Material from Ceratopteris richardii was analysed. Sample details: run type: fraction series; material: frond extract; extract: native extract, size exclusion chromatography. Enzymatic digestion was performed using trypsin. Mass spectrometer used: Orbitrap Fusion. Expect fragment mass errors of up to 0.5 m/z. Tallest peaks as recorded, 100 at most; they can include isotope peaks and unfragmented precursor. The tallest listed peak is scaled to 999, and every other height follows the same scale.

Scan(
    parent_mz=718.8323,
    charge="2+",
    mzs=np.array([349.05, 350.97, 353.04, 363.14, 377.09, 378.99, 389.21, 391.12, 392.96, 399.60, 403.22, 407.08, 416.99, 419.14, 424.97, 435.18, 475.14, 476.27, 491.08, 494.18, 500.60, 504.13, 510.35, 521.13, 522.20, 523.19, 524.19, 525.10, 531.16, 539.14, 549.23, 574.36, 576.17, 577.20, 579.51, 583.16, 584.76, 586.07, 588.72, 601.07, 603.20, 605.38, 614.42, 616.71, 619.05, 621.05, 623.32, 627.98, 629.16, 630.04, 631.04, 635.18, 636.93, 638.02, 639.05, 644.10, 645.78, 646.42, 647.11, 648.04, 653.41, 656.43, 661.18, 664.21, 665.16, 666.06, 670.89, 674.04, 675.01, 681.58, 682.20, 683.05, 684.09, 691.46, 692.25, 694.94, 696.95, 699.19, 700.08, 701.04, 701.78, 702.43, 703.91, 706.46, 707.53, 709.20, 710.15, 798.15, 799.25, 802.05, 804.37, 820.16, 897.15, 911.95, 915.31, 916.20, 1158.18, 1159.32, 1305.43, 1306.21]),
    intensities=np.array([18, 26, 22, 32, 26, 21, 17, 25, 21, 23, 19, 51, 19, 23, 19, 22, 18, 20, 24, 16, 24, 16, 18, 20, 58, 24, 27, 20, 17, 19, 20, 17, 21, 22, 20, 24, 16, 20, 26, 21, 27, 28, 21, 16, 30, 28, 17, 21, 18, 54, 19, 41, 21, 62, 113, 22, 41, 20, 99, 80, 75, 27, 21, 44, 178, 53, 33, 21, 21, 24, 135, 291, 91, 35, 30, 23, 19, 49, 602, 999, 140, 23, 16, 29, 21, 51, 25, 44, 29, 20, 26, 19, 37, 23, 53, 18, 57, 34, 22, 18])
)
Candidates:
1. YTSASEYLDQFI	probable, 90%
Formula: C66H93N13O23; Calculated monoisotopic mass: 1435.6507 Da; Precursor mass error: -0.5 ppm; Intensity explained: 8%; Bonds covered: 5 of 11; Neutral mass: 1435.650 Da
Identified fragments: 407.08 is y(3); 522.20 is y(4); 635.18 is y(5); 639.05 is b(6); 915.31 is b(8); 1305.43 is b(11); 621.05 is b(6)-H2O; 523.19 is y(4) isotope; 916.20 is b(8) isotope